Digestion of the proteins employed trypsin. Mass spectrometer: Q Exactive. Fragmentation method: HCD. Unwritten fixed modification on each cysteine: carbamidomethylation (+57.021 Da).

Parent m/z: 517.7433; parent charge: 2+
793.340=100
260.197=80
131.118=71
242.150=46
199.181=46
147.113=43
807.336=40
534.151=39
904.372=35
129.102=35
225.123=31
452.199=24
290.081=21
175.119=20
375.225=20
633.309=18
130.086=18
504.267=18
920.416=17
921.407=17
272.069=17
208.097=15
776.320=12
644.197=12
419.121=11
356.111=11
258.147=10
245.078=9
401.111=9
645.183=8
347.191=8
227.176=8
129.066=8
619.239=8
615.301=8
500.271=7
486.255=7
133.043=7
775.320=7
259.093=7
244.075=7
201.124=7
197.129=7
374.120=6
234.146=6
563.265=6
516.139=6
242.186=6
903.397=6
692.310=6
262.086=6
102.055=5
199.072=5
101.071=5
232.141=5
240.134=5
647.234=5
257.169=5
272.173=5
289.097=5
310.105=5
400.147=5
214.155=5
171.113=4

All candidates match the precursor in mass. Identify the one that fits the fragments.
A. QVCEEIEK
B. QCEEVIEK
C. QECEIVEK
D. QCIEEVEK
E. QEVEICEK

(D)
Matched fragment ions of the b and y series: 1 for A, 2 for B, 2 for C, 5 for D and 1 for E.

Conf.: high, 99%
Matched peaks: a1+ = 101.071, immonium E = 102.055, y1-H2O+ = 129.102, y1-NH3+ = 130.086, immonium C(cam) = 133.043, y1+ = 147.113, y2-H2O+ = 258.147, b2-NH3+ = 272.069, b2+ = 289.097, y3+ = 375.225, y4-H2O+ = 486.255, y4+ = 504.267, y5-H2O+ = 615.301, y5+ = 633.309